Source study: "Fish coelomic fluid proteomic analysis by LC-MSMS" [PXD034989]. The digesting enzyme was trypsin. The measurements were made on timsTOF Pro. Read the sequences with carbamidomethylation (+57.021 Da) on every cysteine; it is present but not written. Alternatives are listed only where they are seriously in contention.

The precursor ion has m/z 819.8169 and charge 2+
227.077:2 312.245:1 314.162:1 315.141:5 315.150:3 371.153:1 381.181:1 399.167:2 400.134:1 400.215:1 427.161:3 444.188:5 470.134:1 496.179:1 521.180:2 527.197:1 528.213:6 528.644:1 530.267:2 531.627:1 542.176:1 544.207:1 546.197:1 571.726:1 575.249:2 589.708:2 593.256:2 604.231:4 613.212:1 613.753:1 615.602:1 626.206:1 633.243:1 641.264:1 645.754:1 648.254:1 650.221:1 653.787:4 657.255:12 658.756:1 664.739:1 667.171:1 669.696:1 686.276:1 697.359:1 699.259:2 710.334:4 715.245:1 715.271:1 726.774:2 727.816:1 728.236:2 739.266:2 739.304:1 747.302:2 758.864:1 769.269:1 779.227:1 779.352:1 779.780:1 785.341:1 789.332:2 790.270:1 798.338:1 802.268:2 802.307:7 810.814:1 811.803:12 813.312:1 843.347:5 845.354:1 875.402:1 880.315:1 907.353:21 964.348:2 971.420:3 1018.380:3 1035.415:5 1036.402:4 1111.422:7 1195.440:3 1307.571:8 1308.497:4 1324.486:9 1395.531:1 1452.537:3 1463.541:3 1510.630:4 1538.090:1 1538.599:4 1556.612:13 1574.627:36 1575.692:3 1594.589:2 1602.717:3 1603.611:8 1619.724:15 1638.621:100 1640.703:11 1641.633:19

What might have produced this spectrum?
WGAECQSYEM[Oxidation]SM[Oxidation]K
Probability: 0.99

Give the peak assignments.
381.181 (y3), 528.213 (y4), 657.255 (y5), 907.353 (y7), 1035.415 (y8), 1195.440 (y9), 1324.486 (y10), 1395.531 (y11), 1452.537 (y12), 726.774 (y12(2+)), 315.141 (b3), 444.188 (b4), 1111.422 (b9), 593.256 (y5-CH4SO), 802.307 (y6-H2O), 971.420 (y8-CH4SO), 1018.380 (y8-NH3), 589.708 (y9-NH3(2+)), 715.245 (b6-NH3), 802.268 (b7-NH3), 964.348 (b8-H2O), 810.814 (parent-H2O(2+)), 1638.621 (parent)

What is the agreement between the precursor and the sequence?
The expected m/z is 819.8153, making the error +2.0 ppm.

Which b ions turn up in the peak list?
b3, b4 and b9.

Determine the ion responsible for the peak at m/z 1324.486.
Peak at m/z 1324.486, assigned y10: the last 10 residues (ECQSYEMSMK), charge 1+.